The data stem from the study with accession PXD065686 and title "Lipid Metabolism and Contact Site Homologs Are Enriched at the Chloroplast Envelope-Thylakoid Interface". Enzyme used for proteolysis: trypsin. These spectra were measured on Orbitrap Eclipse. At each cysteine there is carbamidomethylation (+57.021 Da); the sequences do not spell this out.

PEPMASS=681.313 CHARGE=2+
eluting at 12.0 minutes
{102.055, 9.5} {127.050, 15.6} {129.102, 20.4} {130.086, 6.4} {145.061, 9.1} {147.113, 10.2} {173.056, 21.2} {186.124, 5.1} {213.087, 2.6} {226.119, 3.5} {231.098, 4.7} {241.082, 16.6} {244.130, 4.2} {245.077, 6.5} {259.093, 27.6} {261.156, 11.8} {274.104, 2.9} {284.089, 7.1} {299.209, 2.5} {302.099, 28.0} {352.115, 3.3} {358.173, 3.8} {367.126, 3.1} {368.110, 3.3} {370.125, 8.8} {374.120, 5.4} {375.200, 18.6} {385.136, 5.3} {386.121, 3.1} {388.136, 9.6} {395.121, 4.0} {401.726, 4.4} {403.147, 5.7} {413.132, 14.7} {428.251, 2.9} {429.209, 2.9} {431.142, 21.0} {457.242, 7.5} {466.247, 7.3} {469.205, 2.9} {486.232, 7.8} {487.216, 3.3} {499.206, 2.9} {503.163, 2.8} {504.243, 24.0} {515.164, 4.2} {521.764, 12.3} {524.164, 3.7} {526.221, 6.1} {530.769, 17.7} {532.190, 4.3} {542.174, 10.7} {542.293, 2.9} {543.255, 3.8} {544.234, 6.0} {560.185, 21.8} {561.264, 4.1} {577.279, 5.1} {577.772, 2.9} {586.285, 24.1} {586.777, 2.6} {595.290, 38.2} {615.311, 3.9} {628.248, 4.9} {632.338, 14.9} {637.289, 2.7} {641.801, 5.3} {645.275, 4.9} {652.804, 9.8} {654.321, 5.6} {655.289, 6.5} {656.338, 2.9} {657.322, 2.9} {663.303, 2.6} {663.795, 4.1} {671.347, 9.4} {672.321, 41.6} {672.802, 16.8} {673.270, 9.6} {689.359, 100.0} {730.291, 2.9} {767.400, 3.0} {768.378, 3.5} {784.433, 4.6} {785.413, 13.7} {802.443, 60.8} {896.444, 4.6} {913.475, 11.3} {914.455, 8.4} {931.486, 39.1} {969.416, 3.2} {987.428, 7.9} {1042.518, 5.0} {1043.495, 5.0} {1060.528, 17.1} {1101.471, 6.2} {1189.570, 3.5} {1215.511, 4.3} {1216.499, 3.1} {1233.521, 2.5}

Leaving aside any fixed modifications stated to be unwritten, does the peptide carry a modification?
No, none to report.

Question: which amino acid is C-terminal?
The residue is lysine (K).

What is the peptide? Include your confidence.
GDEEELGKENNK
Estimated probability: 99%

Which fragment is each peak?
147.11 [y1]; 261.16 [y2]; 375.20 [y3]; 504.24 [y4]; 632.34 [y5]; 689.36 [y6]; 802.44 [y7]; 401.73 [y7++]; 931.49 [y8]; 466.25 [y8++]; 1060.53 [y9]; 530.77 [y9++]; 1189.57 [y10]; 595.29 [y10++]; 652.80 [y11++]; 173.06 [b2]; 302.10 [b3]; 431.14 [b4]; 560.19 [b5]; 673.27 [b6]; 730.29 [b7]; 987.43 [b9]; 1101.47 [b10]; 1215.51 [b11]; 129.10 [y1-H2O]; 130.09 [y1-NH3]; 244.13 [y2-NH3]; 358.17 [y3-NH3]; 486.23 [y4-H2O]; 487.22 [y4-NH3]; 615.31 [y5-NH3]; 671.35 [y6-H2O]; 784.43 [y7-H2O]; 785.41 [y7-NH3]; 913.48 [y8-H2O]; 914.46 [y8-NH3]; 457.24 [y8-H2O++]; 1042.52 [y9-H2O]; 1043.50 [y9-NH3]; 521.76 [y9-H2O++]; 586.29 [y10-H2O++]; 586.78 [y10-NH3++]; 284.09 [b3-H2O]; 413.13 [b4-H2O]; 542.17 [b5-H2O]; 969.42 [b9-H2O]; 145.06 [a2]; 274.10 [a3]; 403.15 [a4]; 532.19 [a5]; 645.28 [a6]; 672.80 [prec-NH3++]; 186.12 [internal GK]; 231.10 [internal EE-CO]; 241.08 [internal EE-H2O]; 245.08 [internal DE]; 259.09 [internal EE]; 299.21 [internal LGK]; 370.13 [internal EEE-H2O]; 374.12 [internal DEE]; 388.14 [internal EEE]; 428.25 [internal ELGK]; 429.21 [internal GKEN]; 503.16 [internal DEEE]; 102.06 [imm E]

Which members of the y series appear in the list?
y1, y2, y3, y4, y5, y6, y7, y8, y9, y10 and y11.

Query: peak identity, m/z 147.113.
m/z 147.113 is y1: the last residue (K), charge 1+.